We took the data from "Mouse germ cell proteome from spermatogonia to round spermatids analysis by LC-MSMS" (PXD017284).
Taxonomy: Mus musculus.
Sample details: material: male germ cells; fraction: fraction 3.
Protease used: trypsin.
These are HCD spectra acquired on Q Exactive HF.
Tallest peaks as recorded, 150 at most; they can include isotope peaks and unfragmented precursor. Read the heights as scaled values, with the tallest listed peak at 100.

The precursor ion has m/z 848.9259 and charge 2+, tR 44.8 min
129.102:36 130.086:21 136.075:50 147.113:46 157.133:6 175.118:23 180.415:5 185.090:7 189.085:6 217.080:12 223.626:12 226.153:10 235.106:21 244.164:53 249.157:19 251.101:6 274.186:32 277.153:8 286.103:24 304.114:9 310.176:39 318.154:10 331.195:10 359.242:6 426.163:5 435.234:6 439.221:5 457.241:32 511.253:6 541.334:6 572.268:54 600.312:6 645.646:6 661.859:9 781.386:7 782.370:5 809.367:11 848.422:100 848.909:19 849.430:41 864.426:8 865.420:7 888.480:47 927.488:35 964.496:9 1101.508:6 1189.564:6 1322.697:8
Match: SESAPSLHPYSPLSPK (high)
Mods: none; Chemical formula: C76H117N19O25; Share of listed intensity explained: 41%; Backbone bonds with an ion: 8 of 15; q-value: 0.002; Taxon: Mus musculus; Precursor neutral mass: 1695.837 Da; Order not fixed by the main ion series: S1-E2, P5-H8, P9-S11, P12-L13
Peak identities:
129.102: y(1)-H2O
130.086: y(1)-NH3
136.075: imm Y
147.113: y(1)
185.090: internal-PS
189.085: a(2)
217.080: b(2)
226.153: y(2)-H2O
244.164: y(2)
251.101: internal-YS
286.103: b(3)-H2O
304.114: b(3)
331.195: y(3)
435.234: internal-PSLH
541.334: y(5)
661.859: y(12) 2+
809.367: b(8)
888.480: y(8)
1322.697: y(12)